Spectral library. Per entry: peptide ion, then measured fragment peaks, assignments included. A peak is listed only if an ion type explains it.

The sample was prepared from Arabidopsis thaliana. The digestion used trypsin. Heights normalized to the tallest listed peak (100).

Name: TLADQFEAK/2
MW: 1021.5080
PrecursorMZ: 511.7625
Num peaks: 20
147.113 6 y1
157.133 7 int(LA-CO)
185.128 6 int(LA)
187.144 100 a2
201.123 16 y2-NH3
215.139 25 b2
218.150 9 y2
244.094 6 int(DQ)
277.117 2 int(FE)
315.130 6 int(ADQ)
329.182 6 y3-H2O
347.192 6 y3
396.179 3 y7-NH3++
462.200 3 int(ADQF)
494.260 8 y4
605.293 8 y5-NH3
622.319 13 y5
737.345 22 y6
808.383 94 y7
921.462 3 y8
Certainty: 99%

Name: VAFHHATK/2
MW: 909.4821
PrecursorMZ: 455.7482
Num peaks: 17
143.118 18 a2
147.112 19 y1
171.113 7 b2
209.104 8 int(HA)
248.160 13 y2
297.161 14 y5++
319.198 8 y3
370.695 33 y6++
397.210 100 y7-H2O++
406.212 40 y7++
422.192 13 int(FHH)
493.229 6 int(AFHH)
593.312 35 y5
663.332 8 b6
722.363 6 y6-H2O
740.380 27 y6
811.426 27 y7
Certainty: 98%

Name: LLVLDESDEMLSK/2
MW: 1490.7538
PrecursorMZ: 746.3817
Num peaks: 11
147.112 13 y1
199.180 61 a2
227.175 91 b2
234.144 14 y2
326.243 30 b3
347.228 10 y3
478.268 12 y4
938.414 25 y8
1053.437 87 y9
1166.520 100 y10
1265.589 72 y11
Certainty: 99%

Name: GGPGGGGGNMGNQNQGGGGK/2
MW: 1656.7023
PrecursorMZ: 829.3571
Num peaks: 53
147.112 1 y1
204.134 5 y2
212.102 5 b3
229.093 3 int(GGN)
241.128 1 a4
261.154 6 y3
269.124 6 b4
298.150 1 a5
318.177 9 y4
326.145 11 b5
365.156 4 b6-H2O
375.197 31 y5
383.167 9 b6
422.178 5 b7-H2O
440.188 4 b7
479.200 4 b8-H2O
486.226 8 y6-NH3
497.208 6 b8
503.253 11 y6
593.237 2 b9-H2O
594.227 4 b9-NH3
600.273 2 y7-NH3
611.246 2 b9
617.300 19 y7
686.785 1 y16-NH3++
695.293 3 y16++
724.289 4 b10-H2O
725.264 10 b10-NH3
728.328 5 y8-NH3
742.288 5 b10
745.361 8 y8
763.826 13 y18-NH3++
772.334 100 y18++
782.289 3 b11-NH3
800.845 11 y19++
820.844 31 p-NH3++
859.405 8 y9
899.394 6 y10-NH3
916.420 40 y10
1030.429 2 y11-NH3
1041.411 5 b13
1047.457 24 y11
1161.498 8 y12
1218.529 11 y13
1258.514 2 y14-NH3
1266.495 6 b15-NH3
1275.545 20 y14
1283.512 3 b15
1332.574 20 y15
1372.553 1 y16-NH3
1389.589 15 y16
1429.578 1 y17-NH3
1446.610 14 y17
Certainty: 99%

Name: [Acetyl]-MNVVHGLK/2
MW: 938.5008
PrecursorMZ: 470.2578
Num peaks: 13
146.063 54 a1
147.113 16 y1
174.058 49 b1
195.087 7 int(HG)
288.100 53 b2
317.218 26 y3
383.729 17 y7++
387.169 20 b3
454.278 53 y4
553.347 100 y5
652.412 26 y6
749.422 22 y7-NH3
766.454 66 y7
Certainty: 99%